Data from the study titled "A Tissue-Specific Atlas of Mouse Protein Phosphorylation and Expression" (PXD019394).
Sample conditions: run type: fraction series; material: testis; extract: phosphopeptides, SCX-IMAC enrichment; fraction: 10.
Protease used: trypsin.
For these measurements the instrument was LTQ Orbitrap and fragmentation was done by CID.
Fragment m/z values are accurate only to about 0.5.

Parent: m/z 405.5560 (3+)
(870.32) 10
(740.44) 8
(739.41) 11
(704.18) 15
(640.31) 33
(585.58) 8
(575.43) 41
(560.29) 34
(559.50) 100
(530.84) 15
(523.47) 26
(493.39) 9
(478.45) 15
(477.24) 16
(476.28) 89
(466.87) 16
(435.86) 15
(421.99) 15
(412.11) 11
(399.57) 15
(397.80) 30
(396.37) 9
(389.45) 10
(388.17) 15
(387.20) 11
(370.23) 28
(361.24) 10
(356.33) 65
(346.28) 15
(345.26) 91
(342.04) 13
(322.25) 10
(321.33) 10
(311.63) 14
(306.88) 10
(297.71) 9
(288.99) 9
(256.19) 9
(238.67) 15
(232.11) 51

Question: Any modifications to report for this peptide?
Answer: No, none.

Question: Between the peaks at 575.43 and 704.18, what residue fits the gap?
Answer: Measured gap 128.75 versus residue mass 129.04: a match to glutamate (E).

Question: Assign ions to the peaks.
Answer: 232.11 (y2) | 345.26 (y3) | 476.28 (y4) | 238.67 (y4²⁺) | 575.43 (y5) | 704.18 (y6) | 530.84 (y9²⁺) | 559.50 (y10²⁺) | 412.11 (b4) | 640.31 (b6) | 739.41 (b7) | 370.23 (b7²⁺) | 870.32 (b8) | 435.86 (b8²⁺) | 361.24 (b7-H2O²⁺) | 256.19 (b5²⁺ or a3) | 399.57 (p-H2O³⁺) | 477.24 (y4 13C)

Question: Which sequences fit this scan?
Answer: PGEKVEVMLGR
Estimated probability: 99%

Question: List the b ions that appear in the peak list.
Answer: b4, b6, b7 and b8.